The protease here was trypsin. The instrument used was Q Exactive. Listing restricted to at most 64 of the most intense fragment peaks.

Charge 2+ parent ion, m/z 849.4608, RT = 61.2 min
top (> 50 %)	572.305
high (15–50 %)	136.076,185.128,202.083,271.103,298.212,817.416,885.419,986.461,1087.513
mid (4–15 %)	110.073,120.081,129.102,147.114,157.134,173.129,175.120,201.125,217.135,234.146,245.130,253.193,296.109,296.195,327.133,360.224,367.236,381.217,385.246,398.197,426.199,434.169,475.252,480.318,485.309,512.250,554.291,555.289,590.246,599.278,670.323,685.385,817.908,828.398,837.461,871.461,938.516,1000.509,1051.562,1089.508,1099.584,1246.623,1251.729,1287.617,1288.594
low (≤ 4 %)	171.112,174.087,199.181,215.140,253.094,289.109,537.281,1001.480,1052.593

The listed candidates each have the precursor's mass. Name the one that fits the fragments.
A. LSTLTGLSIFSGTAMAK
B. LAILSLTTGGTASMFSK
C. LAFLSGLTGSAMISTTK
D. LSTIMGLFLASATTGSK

Choice B, LAILSLTTGGTASMFSK. Compare the matched b and y ions: 2 for A, 13 for B, 3 for C and 3 for D.

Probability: 99%
Peaks accounted for:
147.11  y1
234.15  y2
381.22  y3
512.25  y4
599.28  y5
670.32  y6
828.40  y8
885.42  y9
986.46  y10
1087.51  y11
1287.62  y13
185.13  b2
298.21  b3
129.10  y1-H2O
480.32  b5-H2O
157.13  a2
385.25  internal-AILS
120.08  immonium F